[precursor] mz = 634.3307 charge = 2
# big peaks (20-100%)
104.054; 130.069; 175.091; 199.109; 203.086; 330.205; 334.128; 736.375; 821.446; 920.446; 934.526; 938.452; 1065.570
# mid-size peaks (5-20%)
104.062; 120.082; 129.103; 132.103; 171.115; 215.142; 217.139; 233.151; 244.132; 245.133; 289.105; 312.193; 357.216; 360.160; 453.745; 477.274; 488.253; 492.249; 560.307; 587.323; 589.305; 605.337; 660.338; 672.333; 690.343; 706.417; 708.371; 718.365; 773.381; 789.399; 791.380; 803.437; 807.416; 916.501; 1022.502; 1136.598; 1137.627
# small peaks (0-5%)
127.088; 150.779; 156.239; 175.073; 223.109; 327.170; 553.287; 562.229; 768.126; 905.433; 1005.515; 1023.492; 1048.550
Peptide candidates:
1) MAMLDKTFPTL: 0.99
PTMs: none; Molecular formula: C57H94N12O16S2; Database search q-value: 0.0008; Specificity: one end was not made by the enzyme; Order taken from the database: none
Peak assignments: 132.103 [y1 +L], 233.151 [y2 +T], 330.205 [y3 +P], 477.274 [y4 +F], 706.417 [y6 +KT], 821.446 [y7 +D], 934.526 [y8 +L], 1065.570 [y9 +M], 1136.598 [y10 +A], 203.086 [b2 +MA], 334.128 [b3 +M], 690.343 [b6 +LDK], 791.380 [b7 +T], 938.452 [b8 +F], 215.142 [y2-18], 312.193 [y3-18], 560.307 [y5-18], 803.437 [y7-18], 1048.550 [y9-17], 773.381 [b7-18], 920.446 [b8-18], 175.091 [a2], 171.115 [internal PT-28], 199.109 [internal PT], 217.139 [internal ML-28], 244.132 [internal DK], 245.133 [internal ML], 357.216 [internal LDK], 360.160 [internal MLD], 488.253 [internal MLDK], 492.249 [internal DKTF], 104.054 [M immonium], 120.082 [F immonium]

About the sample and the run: Taxonomy: Desulfofundulus sp. TPOSR. Recorded for this sample: strain: TPOSR (DSM 110707); genome: GCF_011393055.1; material: cells; treatment: methanol (20 mM) as electron donor; time: mid-exponential phase. Enzymatic digestion was performed using trypsin. The fragmentation method was HCD, and the measurements were made on Orbitrap Exploris 480.